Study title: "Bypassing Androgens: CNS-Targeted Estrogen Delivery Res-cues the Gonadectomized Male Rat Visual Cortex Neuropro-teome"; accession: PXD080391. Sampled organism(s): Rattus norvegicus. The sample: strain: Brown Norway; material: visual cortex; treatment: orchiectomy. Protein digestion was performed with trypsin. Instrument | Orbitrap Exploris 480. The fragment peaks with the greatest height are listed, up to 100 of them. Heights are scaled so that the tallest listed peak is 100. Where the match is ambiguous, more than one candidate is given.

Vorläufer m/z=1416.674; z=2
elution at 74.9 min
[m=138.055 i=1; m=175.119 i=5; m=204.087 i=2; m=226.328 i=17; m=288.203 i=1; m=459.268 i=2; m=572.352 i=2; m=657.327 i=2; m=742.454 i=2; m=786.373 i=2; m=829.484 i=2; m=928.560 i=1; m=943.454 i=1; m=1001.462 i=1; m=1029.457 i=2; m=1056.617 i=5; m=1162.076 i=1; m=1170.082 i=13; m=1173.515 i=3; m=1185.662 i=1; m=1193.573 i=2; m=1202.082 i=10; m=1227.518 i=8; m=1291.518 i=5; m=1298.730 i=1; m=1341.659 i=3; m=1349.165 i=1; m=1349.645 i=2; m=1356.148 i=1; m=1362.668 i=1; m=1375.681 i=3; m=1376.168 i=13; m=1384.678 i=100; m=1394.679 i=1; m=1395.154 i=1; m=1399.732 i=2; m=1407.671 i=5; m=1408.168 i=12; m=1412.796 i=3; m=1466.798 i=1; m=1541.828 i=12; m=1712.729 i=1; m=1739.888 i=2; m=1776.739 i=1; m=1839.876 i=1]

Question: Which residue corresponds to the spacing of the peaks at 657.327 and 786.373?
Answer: Taking the difference yields 129.046, in agreement with glutamate (E), residue mass 129.043.

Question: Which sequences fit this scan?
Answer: VTNDARENEM[+15.9949]DENLEQVSGIIGNLR - 99%

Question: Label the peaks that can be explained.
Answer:
175.119: y1
288.203: y2
459.268: y4
572.352: y5
657.327: b6
742.454: y7
786.373: b7
829.484: y8
928.560: y9
1001.462: a9
1029.457: b9
1056.617: y10
1170.082: y21-CH4SO²⁺
1185.662: y11
1193.573: y21-NH3²⁺
1202.082: y21²⁺
1227.518: b11-CH4SO
1291.518: b11
1298.730: y12
1384.678: p-CH4SO²⁺
1407.671: p-H2O²⁺
1408.168: p-NH3²⁺
1412.796: y13
1541.828: y14
1712.729: b15-CH4SO
1739.888: y16-CH4SO
1776.739: b15